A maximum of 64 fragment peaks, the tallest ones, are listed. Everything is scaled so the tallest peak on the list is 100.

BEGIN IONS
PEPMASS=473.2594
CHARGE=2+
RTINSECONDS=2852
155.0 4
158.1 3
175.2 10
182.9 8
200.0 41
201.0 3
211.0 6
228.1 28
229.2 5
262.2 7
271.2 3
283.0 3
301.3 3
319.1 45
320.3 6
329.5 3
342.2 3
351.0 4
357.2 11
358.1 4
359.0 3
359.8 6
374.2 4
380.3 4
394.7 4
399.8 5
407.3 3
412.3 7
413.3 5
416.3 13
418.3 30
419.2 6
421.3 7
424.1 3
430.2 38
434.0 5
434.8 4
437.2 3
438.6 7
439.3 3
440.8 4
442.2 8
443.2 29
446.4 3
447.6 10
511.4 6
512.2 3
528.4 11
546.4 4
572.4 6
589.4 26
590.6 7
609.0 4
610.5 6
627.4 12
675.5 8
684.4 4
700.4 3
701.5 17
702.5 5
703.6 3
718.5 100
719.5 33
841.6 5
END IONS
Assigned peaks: 158.1 (y1-NH3) | 175.2 (y1) | 200.0 (a2) | 228.1 (b2) | 262.2 (y2) | 301.3 (y3-H2O) | 319.1 (y3) | 357.2 (b3) | 416.3 (y7^2) | 418.3 (y4) | 419.2 (y4+i) | 528.4 (b4) | 572.4 (y5-NH3) | 589.4 (y5) | 590.6 (y5+i) | 627.4 (b5) | 684.4 (b6) | 700.4 (y6-H2O) | 701.5 (y6-NH3) | 702.5 (y6-NH3+i) | 718.5 (y6) | 719.5 (y6+i)
First choice: NIEK[Carbamyl]VGSR
Match probability: 90%
Explained intensity: 62%; Measured neutral mass: 944.504 Da; Order taken from the database: none

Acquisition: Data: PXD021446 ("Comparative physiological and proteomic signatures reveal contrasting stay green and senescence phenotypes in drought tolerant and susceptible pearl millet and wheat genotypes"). The study's record names Triticum aestivum and [Pennisetum] glaucum subsp. monodii. The sample: extract: total protein, SDS-PAGE pre-fractionated, in-gel tryptic digest. The sample was digested using trypsin. The peptide ions were fragmented by CID; the mass spectrometer was LTQ Orbitrap Elite. Fragments were measured at unit resolution, so match them within 0.5 m/z.